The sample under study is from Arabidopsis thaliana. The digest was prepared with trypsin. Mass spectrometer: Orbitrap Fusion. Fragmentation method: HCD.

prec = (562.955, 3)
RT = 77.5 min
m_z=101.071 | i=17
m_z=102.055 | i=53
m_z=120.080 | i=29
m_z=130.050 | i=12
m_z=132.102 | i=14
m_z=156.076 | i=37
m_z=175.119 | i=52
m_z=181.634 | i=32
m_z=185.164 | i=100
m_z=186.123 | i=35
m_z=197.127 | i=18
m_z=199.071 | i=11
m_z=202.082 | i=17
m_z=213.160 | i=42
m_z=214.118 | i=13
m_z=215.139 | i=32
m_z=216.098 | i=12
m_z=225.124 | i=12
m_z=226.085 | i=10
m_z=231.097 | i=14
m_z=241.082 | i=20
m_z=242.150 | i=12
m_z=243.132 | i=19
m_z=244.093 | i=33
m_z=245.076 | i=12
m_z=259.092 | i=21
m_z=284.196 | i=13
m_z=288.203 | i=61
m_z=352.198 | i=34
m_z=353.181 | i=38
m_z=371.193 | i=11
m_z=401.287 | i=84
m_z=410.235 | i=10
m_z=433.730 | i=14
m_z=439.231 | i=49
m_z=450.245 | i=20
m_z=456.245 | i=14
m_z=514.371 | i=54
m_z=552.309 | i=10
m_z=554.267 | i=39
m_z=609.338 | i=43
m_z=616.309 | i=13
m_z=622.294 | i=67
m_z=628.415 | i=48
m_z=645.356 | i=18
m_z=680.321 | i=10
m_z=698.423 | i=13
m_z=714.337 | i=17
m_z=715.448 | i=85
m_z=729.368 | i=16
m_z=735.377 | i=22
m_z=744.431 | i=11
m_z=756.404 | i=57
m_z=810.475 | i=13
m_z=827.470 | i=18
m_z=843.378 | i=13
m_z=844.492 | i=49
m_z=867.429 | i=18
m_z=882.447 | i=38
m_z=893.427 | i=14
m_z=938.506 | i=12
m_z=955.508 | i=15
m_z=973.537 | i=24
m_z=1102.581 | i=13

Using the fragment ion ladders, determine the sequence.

Precursor m/z = 562.955, charge = 3+, neutral mass = 1685.843 Da.

Reading from the C-terminal end, the y series starts at water plus a proton (19.018):
y1 175.119: +156.101 = R
y2 288.203: +113.084 = L/I
y3 401.287: +113.084 = L/I
y4 514.371: +113.084 = L/I
y5 628.415: +114.044 = N
y6 715.448: +87.033 = S
y7 844.492: +129.044 = E
y8 973.537: +129.045 = E
y9 1102.581: +129.044 = E
Going from the last y ion to the whole peptide (MH+): 584.27 = residues left unassigned

From a start of one proton (1.007), the b ions read from the N-terminal end:
b2 213.160: +212.153 = a gap consistent with L/I + V
b3 284.196: +71.036 = A
b5 456.245: +172.049 = a gap consistent with D + G
b7 714.337: +258.092 = a gap consistent with E + E
b8 843.378: +129.041 = E

The complement of y 1102.581 lies 129.03 from b 456.245: E

These steps get as far as <212.153>A<172.049>EEEESNLLLR, leaving the gaps open. Any L could be I.

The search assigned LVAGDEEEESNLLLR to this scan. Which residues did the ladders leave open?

Gap 212.153 -> LV (212.152)
Gap 172.049 -> GD (172.048)
Whole peptide: calculated 1685.847 Da, measured 1685.843.

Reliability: confident, 99%
Ion assignments: imm(E) (102.055); y1 (175.119); a2 (185.164); internal-SN (202.082); b2 (213.160); internal-EE-CO (231.097); internal-EE-H2O (241.082); internal-AGD (244.093); internal-DE (245.076); internal-EE (259.092); b3 (284.196); y2 (288.203); y3 (401.287); b5 (456.245); y4 (514.371); y10++ (616.309); y5 (628.415); y6-NH3 (698.423); b7 (714.337); y6 (715.448); y7-NH3 (827.470); b8 (843.378); y7 (844.492); y8 (973.537); y9 (1102.581)